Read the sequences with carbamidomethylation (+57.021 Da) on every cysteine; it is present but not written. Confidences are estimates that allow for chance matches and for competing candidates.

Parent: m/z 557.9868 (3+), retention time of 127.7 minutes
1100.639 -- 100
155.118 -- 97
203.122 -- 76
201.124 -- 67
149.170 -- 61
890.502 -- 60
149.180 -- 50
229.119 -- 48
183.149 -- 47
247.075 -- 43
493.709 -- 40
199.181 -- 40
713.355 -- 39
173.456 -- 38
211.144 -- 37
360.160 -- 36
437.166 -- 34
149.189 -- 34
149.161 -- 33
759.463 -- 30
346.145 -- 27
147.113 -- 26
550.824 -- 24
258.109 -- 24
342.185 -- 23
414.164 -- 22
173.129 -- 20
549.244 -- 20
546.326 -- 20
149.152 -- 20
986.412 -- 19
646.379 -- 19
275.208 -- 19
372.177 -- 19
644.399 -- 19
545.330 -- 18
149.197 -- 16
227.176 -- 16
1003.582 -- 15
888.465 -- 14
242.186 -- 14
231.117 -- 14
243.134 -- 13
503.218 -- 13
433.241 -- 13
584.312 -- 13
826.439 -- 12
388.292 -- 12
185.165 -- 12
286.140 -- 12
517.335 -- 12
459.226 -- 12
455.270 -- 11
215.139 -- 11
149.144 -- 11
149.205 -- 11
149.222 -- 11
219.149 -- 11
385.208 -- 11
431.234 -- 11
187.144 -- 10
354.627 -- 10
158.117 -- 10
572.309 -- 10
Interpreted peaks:
- y1, 147.113
- y2, 275.208
- y3, 388.292
- y4, 517.335
- y5, 646.379
- y6, 759.463
- y7, 890.502
- y8, 1003.582
- y9, 1100.639
- y9++, 550.824
- b2, 231.117
- b3, 346.145
- b4, 459.226
- b5, 572.309
- a2, 203.122
- a4, 431.234
- int PIM, 342.185
- int MDI, 360.160
- int IEE, 372.177
- int IPIM, 455.270
- int MIEE, 503.218
- int PIMIE, 584.312
- int PIMIEE, 713.355
Rank 1: VMDIIPIMIEEIKK (prob. 0.80) / VMDIIPLMIEEIKK (prob. 0.15)

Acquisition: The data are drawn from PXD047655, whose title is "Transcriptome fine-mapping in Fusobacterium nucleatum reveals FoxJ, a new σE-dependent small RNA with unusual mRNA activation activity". Organism(s): Fusobacterium nucleatum subsp. nucleatum ATCC 23726. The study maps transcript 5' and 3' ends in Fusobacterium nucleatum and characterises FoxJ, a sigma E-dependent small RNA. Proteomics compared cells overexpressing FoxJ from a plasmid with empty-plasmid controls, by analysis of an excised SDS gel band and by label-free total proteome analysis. Experimental condition: strain: ATCC 23726; material: cells; genome: NZ_CP028109.1. The digestion used trypsin. The mass spectrometer used was Orbitrap Fusion, with HCD as the fragmentation method.